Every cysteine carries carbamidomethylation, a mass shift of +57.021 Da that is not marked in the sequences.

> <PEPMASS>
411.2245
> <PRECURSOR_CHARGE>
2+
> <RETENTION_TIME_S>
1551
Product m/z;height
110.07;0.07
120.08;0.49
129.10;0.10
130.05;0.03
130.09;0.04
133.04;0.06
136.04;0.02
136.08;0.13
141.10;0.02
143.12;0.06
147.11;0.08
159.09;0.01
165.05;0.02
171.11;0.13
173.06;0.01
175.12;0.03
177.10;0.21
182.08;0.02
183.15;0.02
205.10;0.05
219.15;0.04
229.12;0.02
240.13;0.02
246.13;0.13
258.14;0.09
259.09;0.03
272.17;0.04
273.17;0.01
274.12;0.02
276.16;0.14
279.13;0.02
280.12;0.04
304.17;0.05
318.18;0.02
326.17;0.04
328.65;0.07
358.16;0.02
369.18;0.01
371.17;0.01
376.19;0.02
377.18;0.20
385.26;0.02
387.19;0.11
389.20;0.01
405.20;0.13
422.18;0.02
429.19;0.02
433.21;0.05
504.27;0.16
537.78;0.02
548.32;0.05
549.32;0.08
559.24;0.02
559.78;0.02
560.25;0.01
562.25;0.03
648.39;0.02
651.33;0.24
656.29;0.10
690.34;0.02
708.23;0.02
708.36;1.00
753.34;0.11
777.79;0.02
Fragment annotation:
708.36  y6
120.08  Imm-F
651.33  y5
177.10  int GF-CO
504.27  y4
276.16  y2
171.11  b2
405.20  y3
387.19  y3-H2O
129.10  y1-H2O
258.14  y2-H2O
147.11  y1
143.12  a2
304.17  int GFV
205.10  int GF
433.21  int GFVE
130.09  y1-NH3
326.17  y5^2
259.09  int EE
318.18  b3
358.16  int VEE
690.34  y6-H2O
376.19  int FVE
Proposed peptides:
1. IGFVEEK | 99%
Modified residues: none
Precursor mass error: +1.7 ppm
Share of listed intensity explained: 66%
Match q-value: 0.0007
Protein: PDZ and LIM domain protein 5 (Pdlim5, Q8CI51)
Measured neutral mass: 820.434 Da
Order not shown by the fragments: none

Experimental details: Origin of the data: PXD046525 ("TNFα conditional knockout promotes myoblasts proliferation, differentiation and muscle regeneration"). Organism of origin: Mus musculus. Recorded for this sample: material: primary myoblasts; genotype: floxed control (Tnf flox); time: 2 days differentiation; extract: cytoplasmic protein fraction. The enzyme used for digestion was trypsin. Spectra were recorded on Orbitrap Exploris 480 using HCD fragmentation.